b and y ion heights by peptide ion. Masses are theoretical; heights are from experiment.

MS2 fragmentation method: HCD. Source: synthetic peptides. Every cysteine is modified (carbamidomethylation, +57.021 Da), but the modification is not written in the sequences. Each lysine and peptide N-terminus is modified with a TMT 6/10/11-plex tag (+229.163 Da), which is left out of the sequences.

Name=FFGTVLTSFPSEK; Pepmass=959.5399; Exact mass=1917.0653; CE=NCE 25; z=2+
peak|Mass|Relative|ion
1|376.276|641|y1
2|377.239|296|b1
3|524.307|210|b2
4|581.328|185|b3
5|682.376|259|b4
6|689.403|999|y4
7|781.445|641|b5
8|836.472|333|y5
9|894.529|592|b6
10|923.504|567|y6
11|995.576|333|b7
12|1024.551|407|y7
13|1082.608|259|b8
14|1137.635|617|y8
15|1229.677|382|b9
16|1236.704|136|y9
17|1337.751|148|y10
18|1394.773|148|y11
19|1541.841|173|y12

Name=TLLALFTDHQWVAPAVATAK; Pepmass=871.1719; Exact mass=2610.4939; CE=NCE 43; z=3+
peak|Mass|Relative|ion
1|331.218|350|b1
2|376.276|500|y1
3|444.302|480|b2
4|447.313|390|y2
5|548.361|370|y3
6|557.386|569|b3
7|619.398|370|y4
8|621.358|300|b9 2+
9|621.874|130|y10 2+
10|628.423|999|b4
11|685.388|350|b10 2+
12|685.903|180|y11 2+
13|718.466|120|y5
14|741.507|689|b5
15|778.427|30|b11 2+
16|789.503|60|y6
17|886.556|340|y7
18|888.576|220|b6
19|957.593|160|y8
20|989.623|90|b7
21|1056.661|40|y9
22|1104.650|529|b8
23|1241.709|30|b9
24|1242.741|30|y10

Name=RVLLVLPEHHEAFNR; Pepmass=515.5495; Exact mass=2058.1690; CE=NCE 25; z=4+
peak|Mass|Relative|ion
1|175.119|50|y1
2|193.639|10|b1 2+
3|299.716|10|b3 2+
4|356.258|20|b4 2+
5|387.188|999|y6 2+
6|405.792|30|b5 2+
7|429.610|110|b9 3+
8|436.230|50|y3
9|455.718|460|y7 2+
10|462.334|120|b6 2+
11|475.296|270|b10 3+
12|507.267|280|y4
13|518.310|330|b11 3+
14|541.989|70|b12 3+
15|568.765|90|y9 2+
16|575.381|709|b8 2+
17|591.012|20|b13 3+
18|625.307|40|y10 2+
19|629.026|50|b14 3+
20|636.310|480|y5
21|643.911|739|b9 2+
22|674.841|30|y11 2+
23|731.383|20|y12 2+
24|773.369|140|y6
25|810.576|20|b5
26|923.660|70|b6
27|1149.756|90|b8

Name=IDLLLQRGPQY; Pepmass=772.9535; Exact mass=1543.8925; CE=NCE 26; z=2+
peak|Mass|Relative|ion
1|182.081|30|y1
2|343.254|310|b1
3|407.193|120|y3
4|458.281|999|b2
5|464.214|150|y4
6|541.350|450|b7 2+
7|569.861|170|b8 2+
8|571.365|200|b3
9|618.387|60|b9 2+
10|620.315|120|y5
11|682.417|719|b10 2+
12|684.449|330|b4
13|748.374|170|y6
14|797.533|330|b5
15|861.458|250|y7
16|925.592|170|b6
17|974.542|220|y8
18|1081.693|110|b7
19|1087.626|899|y9
20|1138.715|50|b8
21|1202.653|450|y10

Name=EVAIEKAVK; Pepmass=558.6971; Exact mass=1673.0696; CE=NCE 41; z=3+
peak|Mass|Relative|ion
1|359.213|929|b1
2|376.276|999|y1
3|452.323|310|y4 2+
4|458.281|509|b2
5|475.344|380|y2
6|516.845|160|y5 2+
7|529.318|699|b3
8|546.381|490|y3
9|564.855|270|b6 2+
10|573.387|170|y6 2+
11|600.374|360|b7 2+
12|608.905|350|y7 2+
13|642.402|400|b4
14|649.908|160|b8 2+
15|658.439|310|y8 2+
16|771.445|390|b5
17|903.639|60|y4
18|1032.682|100|y5

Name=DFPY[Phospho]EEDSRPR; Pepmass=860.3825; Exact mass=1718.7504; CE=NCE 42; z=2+
peak|Mass|Relative|ion
1|175.119|270|y1
2|272.172|240|y2
3|345.197|999|b1
4|492.266|340|b2
5|515.305|230|y4
6|589.318|60|b3
7|614.753|30|y9 2+
8|630.332|40|y5
9|832.348|40|b4
10|961.391|40|b5
11|1090.433|30|b6
12|1205.460|60|b7
13|1375.568|30|y10

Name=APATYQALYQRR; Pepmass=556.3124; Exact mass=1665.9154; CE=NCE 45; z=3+
peak|Mass|Relative|ion
1|175.119|759|y1
2|301.207|999|b1
3|311.675|30|y4 2+
4|331.220|20|y2
5|368.217|20|y5 2+
6|398.260|130|b2
7|403.735|20|y6 2+
8|459.279|20|y3
9|467.764|20|y7 2+
10|469.297|689|b3
11|549.296|30|y8 2+
12|570.345|799|b4
13|599.820|20|y9 2+
14|622.342|50|y4
15|635.339|30|y10 2+
16|683.865|120|y11 2+
17|733.408|170|b5
18|735.426|40|y5
19|806.463|60|y6
20|861.467|80|b6
21|932.504|40|b7
22|934.522|30|y7
23|1097.585|20|y8
24|1198.633|10|y9

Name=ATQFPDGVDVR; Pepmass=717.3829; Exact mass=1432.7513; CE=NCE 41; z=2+
peak|Mass|Relative|ion
1|175.119|240|y1
2|274.187|999|y2
3|301.207|120|b1
4|389.214|10|y3
5|402.255|120|b2
6|530.314|290|b3
7|545.304|250|y5
8|677.382|170|b4
9|757.384|50|y7
10|889.462|70|b6
11|904.452|20|y8
12|946.483|50|b7
13|1133.559|20|y10
14|1160.578|50|b9

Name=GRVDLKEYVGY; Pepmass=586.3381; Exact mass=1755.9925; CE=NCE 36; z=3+
peak|Mass|Relative|ion
1|182.081|300|y1
2|222.150|100|b2 2+
3|239.103|230|y2
4|329.198|999|b4 2+
5|385.740|30|b5 2+
6|564.369|70|b6 2+
7|628.890|310|b7 2+
8|657.388|140|b4
9|710.422|430|b8 2+
10|770.472|80|b5
11|788.467|130|b10 2+
12|987.535|60|y6
13|1100.619|270|y7

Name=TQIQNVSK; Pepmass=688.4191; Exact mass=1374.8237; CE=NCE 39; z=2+
peak|Mass|Relative|ion
1|331.218|238|b1
2|376.276|951|y1
3|459.276|999|b2
4|463.308|301|y2
5|562.376|159|y3
6|572.361|238|b3
7|676.419|285|y4
8|700.419|206|b4
9|804.478|301|y5
10|814.462|238|b5
11|913.530|159|b6
12|917.562|95|y6
13|1045.620|95|y7

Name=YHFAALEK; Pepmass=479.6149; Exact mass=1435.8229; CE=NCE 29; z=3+
peak|Mass|Relative|ion
1|265.650|210|b2 2+
2|309.705|50|y3 2+
3|339.184|629|b3 2+
4|374.703|999|b4 2+
5|376.276|350|y1
6|393.234|60|b1
7|410.221|699|b5 2+
8|466.763|40|b6 2+
9|505.318|729|y2
10|530.292|799|b2
11|618.402|410|y3
12|677.361|80|b3
13|689.440|470|y4
14|748.398|70|b4
15|760.477|170|y5
16|819.435|100|b5

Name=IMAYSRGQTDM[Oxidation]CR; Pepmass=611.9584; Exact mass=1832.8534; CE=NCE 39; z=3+
peak|Mass|Relative|ion
1|175.119|370|y1
2|335.150|130|y2
3|343.254|270|b1
4|474.295|230|b2
5|476.268|130|b6 2+
6|482.185|110|y3
7|504.779|40|b7 2+
8|545.332|480|b3
9|568.808|70|b8 2+
10|597.212|20|y4
11|619.332|60|b9 2+
12|676.845|999|b10 2+
13|698.260|30|y5
14|708.395|200|b4
15|746.310|30|y12 2+
16|750.363|40|b11 2+
17|795.427|80|b5
18|830.378|10|b12 2+
19|883.340|30|y7